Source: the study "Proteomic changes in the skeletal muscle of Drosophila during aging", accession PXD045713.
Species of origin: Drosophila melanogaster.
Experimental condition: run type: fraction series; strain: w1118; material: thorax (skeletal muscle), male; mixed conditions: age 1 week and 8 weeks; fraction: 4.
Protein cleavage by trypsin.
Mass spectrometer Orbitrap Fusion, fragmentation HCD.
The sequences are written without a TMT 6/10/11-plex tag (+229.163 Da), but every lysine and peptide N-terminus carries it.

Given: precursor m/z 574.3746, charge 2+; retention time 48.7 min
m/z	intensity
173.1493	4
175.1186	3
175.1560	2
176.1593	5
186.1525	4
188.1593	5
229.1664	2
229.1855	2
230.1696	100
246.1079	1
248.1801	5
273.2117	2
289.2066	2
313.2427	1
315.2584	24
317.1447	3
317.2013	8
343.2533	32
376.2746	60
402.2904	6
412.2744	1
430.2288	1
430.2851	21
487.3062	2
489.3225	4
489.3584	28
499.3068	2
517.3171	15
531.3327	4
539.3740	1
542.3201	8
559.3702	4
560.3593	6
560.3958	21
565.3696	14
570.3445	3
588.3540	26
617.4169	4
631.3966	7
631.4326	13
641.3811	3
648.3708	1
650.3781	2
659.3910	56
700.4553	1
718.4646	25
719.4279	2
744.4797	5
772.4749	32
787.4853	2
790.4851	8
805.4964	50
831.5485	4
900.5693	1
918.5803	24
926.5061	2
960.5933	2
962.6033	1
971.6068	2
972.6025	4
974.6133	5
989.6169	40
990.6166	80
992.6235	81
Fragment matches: whole tag = 230.1696, SSA internal = 246.1079, a(1) = 315.2584, SSAA internal = 317.1447, b(1) = 343.2533, y(1) = 376.2746, a(2) = 402.2904, b(2)-H2O = 412.2744, b(2) = 430.2851, a(3) = 489.3225, y(2) = 489.3584, b(3)-H2O = 499.3068, b(3) = 517.3171, a(4) = 560.3593, y(3) = 560.3958, p-H2O++ = 565.3696, b(4)-H2O = 570.3445, b(4) = 588.3540, a(5) = 631.3966, y(4) = 631.4326, b(5)-H2O = 641.3811, b(5) = 659.3910, y(5)-H2O = 700.4553, y(5) = 718.4646, a(6) = 744.4797, b(6) = 772.4749, y(6)-H2O = 787.4853, y(6) = 805.4964
Putative peptide: LSSAAIK, 99%
Modifications: only the fixed ones
Molecular formula: C46[13C]8H96N10[15N]2O14
Precursor error: -2.7 ppm
Cleavages seen: 6 of 6
Measured neutral mass: 1146.735 Da
Residues the ladder does not order: none